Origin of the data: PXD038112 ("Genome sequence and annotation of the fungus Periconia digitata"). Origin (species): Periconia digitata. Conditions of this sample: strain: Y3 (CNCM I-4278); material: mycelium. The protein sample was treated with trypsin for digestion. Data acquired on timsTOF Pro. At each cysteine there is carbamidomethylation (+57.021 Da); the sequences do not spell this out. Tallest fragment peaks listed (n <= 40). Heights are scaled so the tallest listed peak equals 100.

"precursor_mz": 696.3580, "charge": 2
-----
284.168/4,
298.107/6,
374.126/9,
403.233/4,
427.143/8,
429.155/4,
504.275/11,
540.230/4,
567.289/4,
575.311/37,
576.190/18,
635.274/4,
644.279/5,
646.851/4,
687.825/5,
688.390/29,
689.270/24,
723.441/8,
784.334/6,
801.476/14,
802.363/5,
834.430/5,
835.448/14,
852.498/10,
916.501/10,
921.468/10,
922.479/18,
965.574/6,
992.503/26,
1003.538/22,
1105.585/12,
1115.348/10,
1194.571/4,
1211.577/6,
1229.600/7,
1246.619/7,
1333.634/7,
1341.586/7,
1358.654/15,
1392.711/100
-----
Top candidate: (pyro)-QADEIENILVHK - 0.90
Mods: cyclisation to pyroglutamate on the N-terminus | Calculated mass: 1390.7092 Da | Protein's organism: Periconia digitata | Precursor neutral mass: 1390.701 Da | Order not shown by the fragments: Q1-D3, N7-V10, H11-K12
Fragment assignments: y2 284.168, y6 723.441, y7 852.498, y8 965.574, b3 298.107, b4 427.143, b5 540.230